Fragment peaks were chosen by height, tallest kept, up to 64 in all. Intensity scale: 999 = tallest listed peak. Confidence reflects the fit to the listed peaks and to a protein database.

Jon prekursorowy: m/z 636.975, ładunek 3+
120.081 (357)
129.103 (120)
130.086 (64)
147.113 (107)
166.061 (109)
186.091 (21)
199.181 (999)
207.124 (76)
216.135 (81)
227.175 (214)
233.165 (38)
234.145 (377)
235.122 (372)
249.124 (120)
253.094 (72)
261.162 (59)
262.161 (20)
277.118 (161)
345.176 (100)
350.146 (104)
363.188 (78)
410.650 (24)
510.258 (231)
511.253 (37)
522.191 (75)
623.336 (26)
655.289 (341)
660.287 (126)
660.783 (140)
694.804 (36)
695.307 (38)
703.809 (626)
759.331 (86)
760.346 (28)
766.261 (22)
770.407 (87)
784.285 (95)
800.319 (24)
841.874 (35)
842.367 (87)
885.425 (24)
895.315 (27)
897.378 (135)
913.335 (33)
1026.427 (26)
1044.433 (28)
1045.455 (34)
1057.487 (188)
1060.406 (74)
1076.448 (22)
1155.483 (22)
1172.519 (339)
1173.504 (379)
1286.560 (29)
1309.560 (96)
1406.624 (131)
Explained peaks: 120.081 = immonium F, 129.103 = y1-H2O+, 130.086 = y1-NH3+, 147.113 = y1+, 199.181 = a2+, 216.135 = y2-H2O+, 227.175 = b2+, 233.165 = internal IF-CO, 234.145 = y2+, 249.124 = internal FE-CO, 253.094 = internal HD, 261.162 = internal IF, 277.118 = internal FE, 345.176 = y3-H2O+, 350.146 = internal PHD, 363.188 = y3+, 510.258 = y4+, 522.191 = internal PHDGD, 623.336 = y5+, 655.289 = y11++, 694.804 = y12-H2O++, 695.307 = y12-NH3++, 703.809 = y12++, 759.331 = y13-H2O++, 770.407 = y6+, 841.874 = y14++, 885.425 = y7+, 1057.487 = y9+, 1155.483 = y10-NH3+, 1172.519 = y10+, 1286.560 = b11+, 1309.560 = y11+, 1406.624 = y12+
Best candidate: IIFEPHDGDDFIFESK [very high, 99%]
Formula: C89H125N19O28; Calculated mass: 1907.8941 Da; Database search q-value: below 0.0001; Source protein: Elongation factor G (fusA, Q57CQ5); Location: 515-530; Species: Brucella abortus

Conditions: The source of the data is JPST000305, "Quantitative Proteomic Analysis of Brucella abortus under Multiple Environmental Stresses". The sample was sourced from Brucella abortus. The proteins underwent trypsin digestion. The spectra were recorded on Q Exactive.